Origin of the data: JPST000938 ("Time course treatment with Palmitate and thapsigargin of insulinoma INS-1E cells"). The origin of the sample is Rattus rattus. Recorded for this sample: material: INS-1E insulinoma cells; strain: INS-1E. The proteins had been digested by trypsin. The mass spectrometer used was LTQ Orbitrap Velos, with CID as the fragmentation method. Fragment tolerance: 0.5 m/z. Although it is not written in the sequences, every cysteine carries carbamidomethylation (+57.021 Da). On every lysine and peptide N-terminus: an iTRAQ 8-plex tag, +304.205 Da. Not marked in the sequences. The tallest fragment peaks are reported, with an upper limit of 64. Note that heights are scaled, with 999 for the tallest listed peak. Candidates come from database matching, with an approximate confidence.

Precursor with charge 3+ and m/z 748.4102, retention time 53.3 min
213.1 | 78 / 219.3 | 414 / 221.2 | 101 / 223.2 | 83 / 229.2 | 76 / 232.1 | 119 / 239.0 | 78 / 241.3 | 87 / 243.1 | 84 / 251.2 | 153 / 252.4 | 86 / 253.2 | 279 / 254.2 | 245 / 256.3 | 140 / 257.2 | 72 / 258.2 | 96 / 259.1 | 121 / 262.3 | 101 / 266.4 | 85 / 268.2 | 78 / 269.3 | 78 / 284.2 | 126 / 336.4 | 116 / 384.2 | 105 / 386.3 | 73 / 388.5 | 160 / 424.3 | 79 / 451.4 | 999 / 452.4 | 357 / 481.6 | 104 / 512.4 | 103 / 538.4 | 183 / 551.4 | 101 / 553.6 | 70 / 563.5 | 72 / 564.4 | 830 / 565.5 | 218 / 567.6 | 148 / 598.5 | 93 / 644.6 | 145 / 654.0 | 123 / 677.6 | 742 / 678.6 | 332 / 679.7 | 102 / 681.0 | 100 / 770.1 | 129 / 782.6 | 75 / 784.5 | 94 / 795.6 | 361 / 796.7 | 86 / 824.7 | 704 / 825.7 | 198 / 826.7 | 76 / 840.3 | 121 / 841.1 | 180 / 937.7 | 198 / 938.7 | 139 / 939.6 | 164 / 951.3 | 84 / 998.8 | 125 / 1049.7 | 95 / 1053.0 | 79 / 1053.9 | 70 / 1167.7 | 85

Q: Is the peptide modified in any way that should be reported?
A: Modifications to report: none.

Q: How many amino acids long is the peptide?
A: Residue count: 14.

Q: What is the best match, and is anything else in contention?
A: {"FVEDGSHDDLFLIK": "99%"}

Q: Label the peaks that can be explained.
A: 451.4 [y1]; 564.4 [y2]; 677.6 [y3]; 824.7 [y4]; 937.7 [y5]; 1167.7 [y7]; 782.6 [y11^2]; 551.4 [b2]; 795.6 [b4]; 939.6 [b6]; 654.0 [b9^2]; 424.3 [a1]; 565.5 [y2+i]; 678.6 [y3+i]; 796.7 [b4+i]; 825.7 [y4+i]; 938.7 [y5+i]

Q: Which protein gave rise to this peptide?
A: Zinc finger CCHC domain-containing protein 7 (Zcchc7, B1WC15, Rattus norvegicus), residues 518 to 531; the same sequence is also encoded elsewhere (other genes: 1).

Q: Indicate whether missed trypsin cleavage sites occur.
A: No missed sites.